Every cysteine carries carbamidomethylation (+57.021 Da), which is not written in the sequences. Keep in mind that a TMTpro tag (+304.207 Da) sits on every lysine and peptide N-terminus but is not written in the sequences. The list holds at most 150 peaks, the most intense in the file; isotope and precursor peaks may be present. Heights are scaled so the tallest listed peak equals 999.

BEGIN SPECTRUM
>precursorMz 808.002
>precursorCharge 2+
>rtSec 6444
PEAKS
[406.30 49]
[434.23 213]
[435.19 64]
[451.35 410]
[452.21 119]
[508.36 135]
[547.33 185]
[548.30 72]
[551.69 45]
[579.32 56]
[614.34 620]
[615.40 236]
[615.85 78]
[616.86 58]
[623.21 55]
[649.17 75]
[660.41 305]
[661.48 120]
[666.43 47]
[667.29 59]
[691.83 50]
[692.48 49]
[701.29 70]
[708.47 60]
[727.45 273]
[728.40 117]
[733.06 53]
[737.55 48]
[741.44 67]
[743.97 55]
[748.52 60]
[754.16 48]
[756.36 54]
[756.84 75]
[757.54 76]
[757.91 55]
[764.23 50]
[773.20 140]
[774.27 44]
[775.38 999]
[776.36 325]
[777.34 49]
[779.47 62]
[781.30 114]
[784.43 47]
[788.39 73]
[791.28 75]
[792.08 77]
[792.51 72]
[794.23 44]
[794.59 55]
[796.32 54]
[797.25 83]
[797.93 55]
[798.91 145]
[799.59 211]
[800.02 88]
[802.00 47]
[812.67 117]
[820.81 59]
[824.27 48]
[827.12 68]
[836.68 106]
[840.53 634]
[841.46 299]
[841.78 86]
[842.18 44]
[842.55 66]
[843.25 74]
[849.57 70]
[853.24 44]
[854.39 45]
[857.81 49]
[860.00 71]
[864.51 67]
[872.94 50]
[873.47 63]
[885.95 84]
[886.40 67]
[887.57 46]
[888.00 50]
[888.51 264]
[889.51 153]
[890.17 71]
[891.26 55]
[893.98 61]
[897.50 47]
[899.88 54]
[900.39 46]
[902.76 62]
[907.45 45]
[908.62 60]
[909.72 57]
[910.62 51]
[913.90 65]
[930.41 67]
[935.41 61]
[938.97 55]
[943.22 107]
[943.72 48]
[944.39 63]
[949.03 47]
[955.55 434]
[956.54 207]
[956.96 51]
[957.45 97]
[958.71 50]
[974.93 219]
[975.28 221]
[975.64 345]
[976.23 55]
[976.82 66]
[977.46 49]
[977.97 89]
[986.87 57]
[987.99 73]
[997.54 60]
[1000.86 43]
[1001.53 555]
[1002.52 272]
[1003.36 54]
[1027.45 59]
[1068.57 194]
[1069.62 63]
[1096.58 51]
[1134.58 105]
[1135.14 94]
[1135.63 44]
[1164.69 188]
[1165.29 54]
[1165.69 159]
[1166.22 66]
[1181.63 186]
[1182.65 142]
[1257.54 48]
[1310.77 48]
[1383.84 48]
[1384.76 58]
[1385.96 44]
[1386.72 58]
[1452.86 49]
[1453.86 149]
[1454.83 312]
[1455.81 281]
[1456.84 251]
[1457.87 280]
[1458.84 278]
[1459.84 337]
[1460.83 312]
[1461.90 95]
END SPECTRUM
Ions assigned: 775.38 b4, 840.53 y4, 614.34 y2, 1001.53 b6, 955.55 y5, 451.35 y1, 776.36 b4 13C, 660.41 b3, 841.46 y4 13C, 727.45 y3, 1002.52 b6 13C, 888.51 b5, 615.40 y2 13C, 434.23 b1, 956.54 y5 13C, 1068.57 y6, 1164.69 b7, 1181.63 y7, 547.33 b2, 889.51 b5 13C, 798.91 precursor-H2O^2, 1182.65 y7 13C, 661.48 b3 13C, 452.21 y1 13C, 728.40 y3 13C, 548.30 b2 13C, 435.19 b1 13C, 1069.62 y6 13C, 406.30 a1
Call: ELLDLLYK (confidence 99%)
PTMs: only the fixed ones; Formula: C64[13C]14H129N11[15N]4O20; Calculated mass: 1613.9889 Da; Bonds covered: 7 of 7; From protein: Adenosine deaminase (ADA, F7AJ20); Residues: 342-349; Taxon: Macaca mulatta; Measured neutral mass: 1613.989 Da

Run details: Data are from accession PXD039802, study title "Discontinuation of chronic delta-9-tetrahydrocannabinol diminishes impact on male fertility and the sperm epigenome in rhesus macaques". The sample is from Macaca mulatta. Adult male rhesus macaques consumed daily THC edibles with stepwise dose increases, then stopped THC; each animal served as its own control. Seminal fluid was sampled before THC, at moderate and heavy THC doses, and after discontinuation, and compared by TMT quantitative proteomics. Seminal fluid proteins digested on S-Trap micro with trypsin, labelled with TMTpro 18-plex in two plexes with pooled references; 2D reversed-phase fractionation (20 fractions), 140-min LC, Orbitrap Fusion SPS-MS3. Sample details: run type: fraction series; material: seminal fluid; mixed conditions: pre-THC, moderate THC, heavy THC and post-discontinuation samples plus pooled reference. Proteolytic enzyme: trypsin. Acquisition was done on Orbitrap Fusion. Fragments were measured at unit resolution, so match them within 0.5 m/z.